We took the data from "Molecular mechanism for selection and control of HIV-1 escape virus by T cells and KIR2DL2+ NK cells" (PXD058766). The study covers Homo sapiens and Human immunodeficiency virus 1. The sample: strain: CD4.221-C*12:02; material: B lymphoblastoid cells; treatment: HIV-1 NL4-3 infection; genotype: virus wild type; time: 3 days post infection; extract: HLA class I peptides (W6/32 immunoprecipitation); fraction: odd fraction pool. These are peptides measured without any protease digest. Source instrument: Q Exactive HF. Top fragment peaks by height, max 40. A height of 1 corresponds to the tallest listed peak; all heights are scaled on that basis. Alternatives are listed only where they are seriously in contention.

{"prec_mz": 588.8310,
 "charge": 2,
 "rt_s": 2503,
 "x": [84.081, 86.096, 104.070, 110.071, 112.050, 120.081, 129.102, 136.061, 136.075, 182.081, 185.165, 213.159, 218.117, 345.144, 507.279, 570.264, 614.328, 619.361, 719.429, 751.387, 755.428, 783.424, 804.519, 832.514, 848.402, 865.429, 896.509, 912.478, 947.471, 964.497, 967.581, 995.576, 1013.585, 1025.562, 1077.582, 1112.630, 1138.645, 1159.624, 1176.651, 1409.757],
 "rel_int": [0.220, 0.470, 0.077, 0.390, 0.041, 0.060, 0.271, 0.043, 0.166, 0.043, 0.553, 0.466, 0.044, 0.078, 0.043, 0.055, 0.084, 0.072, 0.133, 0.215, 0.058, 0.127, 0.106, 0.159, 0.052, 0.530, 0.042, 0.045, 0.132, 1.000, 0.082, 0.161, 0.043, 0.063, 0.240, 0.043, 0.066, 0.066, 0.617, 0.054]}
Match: VIVNHRIYY
Assignment confidence: high, 99%
Precursor error: +2.0 ppm
Share of listed intensity explained: 79%
Cleavages seen: 8 of 8
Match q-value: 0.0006
Source protein: Protein fem-1 homolog C (FEM1C, Q96JP0)
Protein's organism: Homo sapiens
Residues the ladder does not order: none
Matched peaks: 86.096 = imm. L/I, 110.071 = imm. H, 136.075 = imm. Y, 182.081 = y1, 185.165 = a2, 213.159 = b2, 345.144 = y2, 507.279 = int VNHR, 614.328 = y4, 719.429 = b6, 751.387 = y5, 804.519 = a7, 832.514 = b7, 848.402 = y6-NH3, 865.429 = y6, 947.471 = y7-NH3, 964.497 = y7, 967.581 = a8, 995.576 = b8, 1077.582 = y8, 1176.651 = precursor